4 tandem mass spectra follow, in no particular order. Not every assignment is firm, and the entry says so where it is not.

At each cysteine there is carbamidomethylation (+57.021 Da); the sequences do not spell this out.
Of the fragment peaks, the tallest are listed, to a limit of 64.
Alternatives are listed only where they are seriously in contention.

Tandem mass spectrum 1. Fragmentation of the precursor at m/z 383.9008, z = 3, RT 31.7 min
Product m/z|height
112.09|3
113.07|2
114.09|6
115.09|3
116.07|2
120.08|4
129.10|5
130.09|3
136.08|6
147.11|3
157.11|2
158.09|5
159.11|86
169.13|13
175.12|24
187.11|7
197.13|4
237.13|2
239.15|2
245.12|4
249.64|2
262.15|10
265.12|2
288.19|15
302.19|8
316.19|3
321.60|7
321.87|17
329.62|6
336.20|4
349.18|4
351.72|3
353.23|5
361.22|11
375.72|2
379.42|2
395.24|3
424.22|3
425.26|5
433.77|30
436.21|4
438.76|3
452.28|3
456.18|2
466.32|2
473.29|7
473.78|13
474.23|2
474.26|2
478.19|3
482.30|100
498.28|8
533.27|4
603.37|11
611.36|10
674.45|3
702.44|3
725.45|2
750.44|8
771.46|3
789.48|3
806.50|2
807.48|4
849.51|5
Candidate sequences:
1. SVPVRLHVSR (99%)
Peak assignments: imm R-NH3 = 112.09 | y1-H2O+ = 157.11 | y1-NH3+ = 158.09 | a2+ = 159.11 | int. VP-CO = 169.13 | y1+ = 175.12 | b2+ = 187.11 | int. VP = 197.13 | int. HV = 237.13 | y2-NH3+ = 245.12 | y4++ = 249.64 | y2+ = 262.15 | y8+++ = 321.87 | int. PVR = 353.23 | y3+ = 361.22 | y6-NH3++ = 375.72 | b7++ = 395.24 | y7-NH3++ = 425.26 | y7++ = 433.77 | int. PVRL = 466.32 | y8-H2O++ = 473.29 | y8-NH3++ = 473.78 | y8++ = 482.30 | y4+ = 498.28 | int. PVRLH = 603.37 | y5+ = 611.36 | int. PVRLHV = 702.44 | y6-NH3+ = 750.44 | b7-H2O+ = 771.46 | b7+ = 789.48 | y7-NH3+ = 849.51

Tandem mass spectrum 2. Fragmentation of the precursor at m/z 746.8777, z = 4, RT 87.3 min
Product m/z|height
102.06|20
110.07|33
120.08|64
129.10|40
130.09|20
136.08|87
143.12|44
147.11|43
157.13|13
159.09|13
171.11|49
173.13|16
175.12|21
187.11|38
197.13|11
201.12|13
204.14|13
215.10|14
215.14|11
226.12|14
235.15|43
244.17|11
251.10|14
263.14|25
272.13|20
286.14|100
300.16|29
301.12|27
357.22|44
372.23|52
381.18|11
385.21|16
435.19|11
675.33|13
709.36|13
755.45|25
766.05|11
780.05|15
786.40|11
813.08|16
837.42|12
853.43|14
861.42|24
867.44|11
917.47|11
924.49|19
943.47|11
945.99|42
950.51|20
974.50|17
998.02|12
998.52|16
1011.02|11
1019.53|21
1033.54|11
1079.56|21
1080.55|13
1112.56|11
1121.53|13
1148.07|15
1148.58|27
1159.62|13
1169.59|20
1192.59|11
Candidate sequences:
1. LGDVYVNDAFGTAHRAHSSMVGVN[Deamidated]LPQK (75%)
2. LGDVYVNDAFGTAHR[Deamidated]AHSSMVGVNLPQK (15%)
The doubt is over which residue is modified.
Peak assignments (best match): imm H = 110.07 | imm F = 120.08 | y1-H2O+ = 129.10 | y1-NH3+ = 130.09 | imm Y = 136.08 | a2+ = 143.12 | y1+ = 147.11 | b2+ = 171.11 | int. DV-CO = 187.11 | int. DV = 215.10 | int. PQ = 226.12 | int. VY-CO = 235.15 | int. VY = 263.14 | int. GDV = 272.13 | b3+ = 286.14 | int. NDA = 301.12 | a4+ = 357.22 | y3+ = 372.23 | b4+ = 385.21 | int. GDVY = 435.19 | y22+++ = 780.05 | y23+++ = 813.08 | y24+++ = 867.44 | y17++ = 917.47 | y18++ = 945.99 | y19-NH3++ = 1011.02 | y19++ = 1019.53 | y21++ = 1112.56 | y22++ = 1169.59

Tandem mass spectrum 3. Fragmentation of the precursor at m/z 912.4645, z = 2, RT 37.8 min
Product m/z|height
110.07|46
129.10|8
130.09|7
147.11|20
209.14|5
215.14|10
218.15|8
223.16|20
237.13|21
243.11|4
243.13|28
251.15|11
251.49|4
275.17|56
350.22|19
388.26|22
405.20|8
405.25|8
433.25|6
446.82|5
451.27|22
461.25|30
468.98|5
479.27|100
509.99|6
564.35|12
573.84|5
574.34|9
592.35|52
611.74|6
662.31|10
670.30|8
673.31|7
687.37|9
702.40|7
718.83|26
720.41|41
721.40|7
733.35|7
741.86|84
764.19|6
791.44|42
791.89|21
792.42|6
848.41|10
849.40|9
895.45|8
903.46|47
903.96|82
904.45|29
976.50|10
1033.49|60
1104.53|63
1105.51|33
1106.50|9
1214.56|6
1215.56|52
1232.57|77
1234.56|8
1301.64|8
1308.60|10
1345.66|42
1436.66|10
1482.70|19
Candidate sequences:
1. EIVHLQAGQ[Deamidated]CGNQIGAK (55%)
2. EIVHLQAGQCGN[Deamidated]QIGAK (25%)
3. EIVHLQAGQCGNQ[Deamidated]IGAK (10%)
4. EIVHIQAGQCGNQ[Deamidated]IGAK (10%)
Peak assignments (best match): imm H = 110.07 | y1-H2O+ = 129.10 | y1-NH3+ = 130.09 | y1+ = 147.11 | int. VH-CO = 209.14 | a2+ = 215.14 | y2+ = 218.15 | int. HL-CO = 223.16 | int. VH = 237.13 | b2+ = 243.13 | int. HL = 251.15 | y3+ = 275.17 | int. IVH = 350.22 | y4+ = 388.26 | a4+ = 451.27 | b4-H2O+ = 461.25 | b4+ = 479.27 | a5+ = 564.35 | b5-H2O+ = 574.34 | b5+ = 592.35 | y7+ = 687.37 | b6-H2O+ = 702.40 | b13++ = 718.83 | b6+ = 720.41 | y14-NH3++ = 733.35 | y14++ = 741.86 | b7+ = 791.44 | precursor-H2O++ = 903.46 | precursor-NH3++ = 903.96 | y10+ = 1033.49 | y11+ = 1104.53 | y12-NH3+ = 1215.56 | y12+ = 1232.57 | b12+ = 1308.60 | y13+ = 1345.66 | b13+ = 1436.66 | y14+ = 1482.70

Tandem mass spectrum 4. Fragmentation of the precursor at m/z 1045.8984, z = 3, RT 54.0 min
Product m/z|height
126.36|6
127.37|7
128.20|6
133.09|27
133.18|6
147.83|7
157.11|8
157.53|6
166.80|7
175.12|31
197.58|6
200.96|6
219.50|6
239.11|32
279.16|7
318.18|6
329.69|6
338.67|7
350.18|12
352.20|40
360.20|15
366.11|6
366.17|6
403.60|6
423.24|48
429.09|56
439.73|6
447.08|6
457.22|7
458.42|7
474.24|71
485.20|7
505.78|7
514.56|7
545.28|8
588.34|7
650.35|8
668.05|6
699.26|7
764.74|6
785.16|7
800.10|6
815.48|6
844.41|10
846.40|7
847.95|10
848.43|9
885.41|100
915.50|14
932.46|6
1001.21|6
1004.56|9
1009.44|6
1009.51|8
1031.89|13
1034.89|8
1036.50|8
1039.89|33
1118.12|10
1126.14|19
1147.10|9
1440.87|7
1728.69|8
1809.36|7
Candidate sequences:
1. THLAPYSDELRQRLAARLEALKENGGAR (90%)
Peak assignments: y1-H2O+ = 157.11 | y1+ = 175.12 | b2+ = 239.11 | b3+ = 352.20 | y4+ = 360.20 | b4+ = 423.24 | y5-NH3+ = 457.22 | y5+ = 474.24 | b8+ = 885.41 | y9+ = 915.50 | precursor-H2O+++ = 1039.89 | y20++ = 1126.14

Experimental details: The biological source of the sample is Homo sapiens. The proteins were cleaved with trypsin. Fragmentation technique: HCD.